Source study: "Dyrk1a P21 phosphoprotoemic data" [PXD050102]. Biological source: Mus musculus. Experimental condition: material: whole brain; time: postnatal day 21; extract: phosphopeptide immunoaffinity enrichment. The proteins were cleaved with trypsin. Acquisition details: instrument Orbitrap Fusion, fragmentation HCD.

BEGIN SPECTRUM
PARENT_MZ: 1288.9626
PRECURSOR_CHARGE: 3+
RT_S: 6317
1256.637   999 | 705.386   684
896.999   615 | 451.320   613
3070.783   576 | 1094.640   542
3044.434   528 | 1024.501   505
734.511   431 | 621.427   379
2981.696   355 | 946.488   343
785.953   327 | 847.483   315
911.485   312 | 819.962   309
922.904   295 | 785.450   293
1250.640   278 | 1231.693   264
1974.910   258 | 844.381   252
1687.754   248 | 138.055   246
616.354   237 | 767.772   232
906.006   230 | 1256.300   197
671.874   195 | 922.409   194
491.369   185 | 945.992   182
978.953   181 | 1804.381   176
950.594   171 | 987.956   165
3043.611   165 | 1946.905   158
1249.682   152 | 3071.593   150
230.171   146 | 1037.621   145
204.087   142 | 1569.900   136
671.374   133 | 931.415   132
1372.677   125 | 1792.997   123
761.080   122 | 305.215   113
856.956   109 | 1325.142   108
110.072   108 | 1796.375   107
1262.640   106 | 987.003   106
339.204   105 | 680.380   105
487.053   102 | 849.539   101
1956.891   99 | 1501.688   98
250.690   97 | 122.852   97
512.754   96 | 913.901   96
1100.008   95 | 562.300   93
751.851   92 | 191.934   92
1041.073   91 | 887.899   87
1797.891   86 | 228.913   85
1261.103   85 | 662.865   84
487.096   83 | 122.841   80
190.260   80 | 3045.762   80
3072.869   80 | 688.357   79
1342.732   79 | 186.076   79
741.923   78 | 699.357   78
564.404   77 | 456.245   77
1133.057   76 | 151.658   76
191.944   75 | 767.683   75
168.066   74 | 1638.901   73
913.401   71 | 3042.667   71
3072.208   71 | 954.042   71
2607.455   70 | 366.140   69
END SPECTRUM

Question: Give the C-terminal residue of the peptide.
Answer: Lysine, i.e. K.

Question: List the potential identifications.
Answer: [+304.2071]-REDGFDFSNEADSSIPGS[+79.9663]PIQHGSTDLGIK[+304.2071] (near certain)

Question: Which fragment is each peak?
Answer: b3 (705.386) | y15-H3PO4++ (896.999) | y1 (451.320) | y8 (1094.640) | b6 (1024.501) | y4 (734.511) | y3 (621.427) | y15++ 13C (946.488) | y12++ 13C (785.953) | y13-H3PO4++ (819.962) | b14-NH3++ (922.904) | y12++ (785.450) | y9 (1231.693) | b15 (1974.910) | b12++ (844.381) | b12 (1687.754) | y9++ (616.354) | prec-H3PO4+++ (1256.300) | y10-NH3++ (671.874) | b14-H2O++ (922.409) | y15++ (945.992) | b15-H2O++ (978.953) | y6 (950.594) | b15++ (987.956) | a15 (1946.905) | y7 (1037.621) | y12 (1569.900) | y10-H2O++ (671.374) | b14++ (931.415) | y15-H3PO4 (1792.997) | cleaved tag (305.215) | imm. H (110.072) | internal-PIQ (339.204) | y10++ (680.380) | y5 (849.539) | b15-H2O (1956.891) | b10 (1501.688) | b6++ (512.754) | b13++ (887.899) | b3-NH3 (688.357) | y10-NH3 (1342.732) | y2 (564.404) | y13-H3PO4 (1638.901)

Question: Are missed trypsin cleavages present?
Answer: 1, C-terminal to R1.

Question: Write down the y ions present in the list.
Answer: y1, y2, y3, y4, y5, y6, y7, y8, y9, y10, y12 and y15.